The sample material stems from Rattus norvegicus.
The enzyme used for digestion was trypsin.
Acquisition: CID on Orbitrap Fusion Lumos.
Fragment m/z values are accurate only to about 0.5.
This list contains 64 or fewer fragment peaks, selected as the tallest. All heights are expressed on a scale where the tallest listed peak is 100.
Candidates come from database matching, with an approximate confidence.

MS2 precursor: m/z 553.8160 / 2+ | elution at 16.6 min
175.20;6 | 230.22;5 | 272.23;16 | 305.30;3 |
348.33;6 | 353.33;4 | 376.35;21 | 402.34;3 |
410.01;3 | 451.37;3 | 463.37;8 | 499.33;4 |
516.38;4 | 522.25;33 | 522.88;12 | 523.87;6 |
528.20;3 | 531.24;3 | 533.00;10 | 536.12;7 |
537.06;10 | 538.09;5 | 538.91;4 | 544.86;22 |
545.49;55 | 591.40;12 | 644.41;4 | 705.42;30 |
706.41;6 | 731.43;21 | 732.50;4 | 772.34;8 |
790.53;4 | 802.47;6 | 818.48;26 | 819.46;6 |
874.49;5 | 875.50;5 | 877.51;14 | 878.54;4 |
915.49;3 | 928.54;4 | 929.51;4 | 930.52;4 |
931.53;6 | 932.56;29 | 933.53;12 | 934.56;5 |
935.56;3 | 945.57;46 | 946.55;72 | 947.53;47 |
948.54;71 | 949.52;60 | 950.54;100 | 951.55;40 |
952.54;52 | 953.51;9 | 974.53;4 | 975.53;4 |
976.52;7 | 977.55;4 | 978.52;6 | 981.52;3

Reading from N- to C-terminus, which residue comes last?
R (arginine).

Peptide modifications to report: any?
Modified: yes (a TMTpro tag on the N-terminus).

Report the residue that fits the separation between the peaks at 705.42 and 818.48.
A residue mass of 113.08, that of leucine or isoleucine (L/I), matches the observed gap of 113.06.

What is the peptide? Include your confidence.
(tmtpro)-ASQNINR 99%

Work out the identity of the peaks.
705.42 b(4)+ | 932.56 b(6)+ | 818.48 b(5)+ | 544.86 parent-H2O++ | 731.43 y(6)+ | 376.35 b(1)+ | 272.23 y(2)-NH3+ | 933.53 b(6)+ M+1 | 591.40 b(3)+ | 463.37 b(2)+ | 175.20 y(1)+ | 706.41 b(4)+ M+1 | 819.46 b(5)+ M+1 | 348.33 a(1)+ | 790.53 a(5)+ | 732.50 y(6)+ M+1 | 516.38 y(4)+ | 499.33 y(4)-NH3+ | 644.41 y(5)+ | 402.34 y(3)+ | 915.49 b(6)-NH3+

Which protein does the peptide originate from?
Ig-like domain-containing protein (A0ABK0L4E2), residues 28 to 34; the same sequence is also encoded elsewhere (other genes: 1).

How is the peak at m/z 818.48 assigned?
You are looking at b(5)+ at m/z 818.48, which corresponds to the first 5 residues (ASQNI), charge 1+.

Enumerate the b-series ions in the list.
b1, b2, b3, b4, b5 and b6.

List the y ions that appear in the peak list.
y1, y3, y4, y5 and y6.